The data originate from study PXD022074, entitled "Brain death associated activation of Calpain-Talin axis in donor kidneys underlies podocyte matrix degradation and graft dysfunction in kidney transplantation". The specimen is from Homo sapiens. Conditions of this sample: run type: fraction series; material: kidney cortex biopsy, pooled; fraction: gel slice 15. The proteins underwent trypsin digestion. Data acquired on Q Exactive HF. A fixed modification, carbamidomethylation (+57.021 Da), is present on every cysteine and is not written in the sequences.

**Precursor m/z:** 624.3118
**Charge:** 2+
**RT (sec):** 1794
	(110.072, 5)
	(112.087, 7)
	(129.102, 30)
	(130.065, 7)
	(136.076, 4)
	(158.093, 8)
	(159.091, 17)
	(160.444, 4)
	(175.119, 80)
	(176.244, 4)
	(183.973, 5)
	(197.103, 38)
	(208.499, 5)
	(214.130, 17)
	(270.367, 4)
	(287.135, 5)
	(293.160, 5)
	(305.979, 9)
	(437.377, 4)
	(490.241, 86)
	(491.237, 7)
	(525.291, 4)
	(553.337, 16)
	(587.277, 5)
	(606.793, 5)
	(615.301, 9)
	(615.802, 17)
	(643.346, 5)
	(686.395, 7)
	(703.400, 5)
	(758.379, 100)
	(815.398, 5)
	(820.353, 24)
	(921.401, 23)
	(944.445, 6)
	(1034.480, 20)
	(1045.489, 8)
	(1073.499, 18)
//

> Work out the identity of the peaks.
175.119 (y1), 490.241 (y3), 820.353 (y6), 921.401 (y7), 1034.480 (y8), 214.130 (b2), 643.346 (b6), 758.379 (b7), 944.445 (b8), 1073.499 (b9), 158.093 (y1-NH3), 287.135 (y2-NH3), 587.277 (y9-NH3²⁺), 197.103 (b2-NH3), 615.301 (precursor-H2O²⁺), 615.802 (precursor-NH3²⁺), 112.087 (immonium R-NH3), 159.091 (immonium W)

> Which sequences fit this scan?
{"GRLTSQDWER": "firm"}

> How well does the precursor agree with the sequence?
The calculated m/z is 624.3100, so the error is +2.9 ppm.